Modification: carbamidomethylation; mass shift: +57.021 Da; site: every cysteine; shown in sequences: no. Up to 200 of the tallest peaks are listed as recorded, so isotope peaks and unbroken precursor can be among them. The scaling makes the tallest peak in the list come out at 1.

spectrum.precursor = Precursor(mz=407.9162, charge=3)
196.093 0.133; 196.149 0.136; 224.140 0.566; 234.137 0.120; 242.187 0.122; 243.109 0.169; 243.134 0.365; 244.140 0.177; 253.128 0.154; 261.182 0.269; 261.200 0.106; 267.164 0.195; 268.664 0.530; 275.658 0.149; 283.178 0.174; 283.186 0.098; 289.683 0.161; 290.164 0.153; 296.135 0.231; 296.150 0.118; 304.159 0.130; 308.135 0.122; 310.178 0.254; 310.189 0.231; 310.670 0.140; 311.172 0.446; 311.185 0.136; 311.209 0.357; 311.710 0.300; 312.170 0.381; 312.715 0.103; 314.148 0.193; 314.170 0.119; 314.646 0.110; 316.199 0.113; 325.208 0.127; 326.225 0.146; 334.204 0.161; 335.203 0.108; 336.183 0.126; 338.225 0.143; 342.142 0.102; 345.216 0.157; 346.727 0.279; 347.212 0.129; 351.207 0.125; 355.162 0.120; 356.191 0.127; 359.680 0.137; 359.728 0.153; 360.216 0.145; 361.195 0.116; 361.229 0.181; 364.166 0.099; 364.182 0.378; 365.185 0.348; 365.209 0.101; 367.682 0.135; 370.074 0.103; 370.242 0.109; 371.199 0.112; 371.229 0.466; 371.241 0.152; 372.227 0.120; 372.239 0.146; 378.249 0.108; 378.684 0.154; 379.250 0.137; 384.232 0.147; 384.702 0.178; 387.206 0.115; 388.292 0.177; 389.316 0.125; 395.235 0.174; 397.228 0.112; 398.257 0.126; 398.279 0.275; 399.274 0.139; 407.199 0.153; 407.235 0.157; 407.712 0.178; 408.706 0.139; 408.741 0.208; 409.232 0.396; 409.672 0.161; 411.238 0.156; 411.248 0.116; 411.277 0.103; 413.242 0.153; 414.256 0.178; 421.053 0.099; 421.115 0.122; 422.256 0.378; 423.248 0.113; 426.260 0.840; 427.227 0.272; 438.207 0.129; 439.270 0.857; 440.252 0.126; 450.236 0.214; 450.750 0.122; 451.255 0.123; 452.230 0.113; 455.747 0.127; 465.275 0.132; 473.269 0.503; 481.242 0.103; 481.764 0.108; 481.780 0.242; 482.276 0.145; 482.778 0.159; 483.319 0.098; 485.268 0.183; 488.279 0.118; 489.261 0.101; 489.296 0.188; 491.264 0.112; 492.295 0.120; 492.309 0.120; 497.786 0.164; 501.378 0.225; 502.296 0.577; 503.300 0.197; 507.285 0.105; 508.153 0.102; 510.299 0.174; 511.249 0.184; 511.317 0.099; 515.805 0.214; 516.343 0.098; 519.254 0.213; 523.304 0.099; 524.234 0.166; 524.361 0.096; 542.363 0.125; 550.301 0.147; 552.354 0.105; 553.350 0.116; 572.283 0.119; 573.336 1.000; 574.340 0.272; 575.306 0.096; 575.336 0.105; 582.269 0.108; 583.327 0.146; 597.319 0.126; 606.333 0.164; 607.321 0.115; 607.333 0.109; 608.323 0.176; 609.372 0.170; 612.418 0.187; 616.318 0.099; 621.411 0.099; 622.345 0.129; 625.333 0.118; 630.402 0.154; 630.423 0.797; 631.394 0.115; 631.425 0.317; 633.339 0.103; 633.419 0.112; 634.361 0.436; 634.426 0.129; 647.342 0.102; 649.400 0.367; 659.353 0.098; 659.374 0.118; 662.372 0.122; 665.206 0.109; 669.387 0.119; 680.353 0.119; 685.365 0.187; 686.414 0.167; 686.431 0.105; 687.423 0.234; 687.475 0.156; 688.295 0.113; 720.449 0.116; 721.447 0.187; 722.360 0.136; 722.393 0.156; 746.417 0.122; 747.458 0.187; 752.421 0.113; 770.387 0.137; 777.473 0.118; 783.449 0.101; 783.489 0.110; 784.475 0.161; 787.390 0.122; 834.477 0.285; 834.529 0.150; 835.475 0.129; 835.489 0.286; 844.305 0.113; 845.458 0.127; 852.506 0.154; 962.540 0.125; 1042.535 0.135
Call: QIS(-h2o)KPLANQIK
How sure: 80%
Not ruled out: other (prob. 20%)
Annotation: b2-H2O at 224.140; y2-H2O at 242.187; b5²⁺ at 268.664; a3 at 283.178; b3 at 311.172; internal IS(-h2o)K at 311.209; internal ANQ at 314.148; b6-H2O²⁺ at 316.199; b6²⁺ at 325.208; y6-NH3²⁺ at 335.203; internal NQI at 356.191; y3-H2O at 370.242; y3-NH3 at 371.229; b4 at 439.270; b9-NH3²⁺ at 473.269; b9²⁺ at 481.780; b9²⁺ isotope at 482.276; b9²⁺ 2nd isotope at 482.778; y4-NH3 at 485.268; y4 at 502.296; y4 isotope at 503.300; y5 at 573.336; y5 isotope at 574.340; a6 at 621.411; b6-H2O at 631.394; b6 at 649.400; y6-NH3 at 669.387; y6 at 686.414; b7 at 720.449; b8 at 834.477; b8 isotope at 835.475; b9 at 962.540

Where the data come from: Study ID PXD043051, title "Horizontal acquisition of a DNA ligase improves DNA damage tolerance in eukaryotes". The origin of the sample is Adineta vaga. Sample details: material: whole animal soluble protein extract. Proteins were digested with trypsin. Instrument | timsTOF Pro.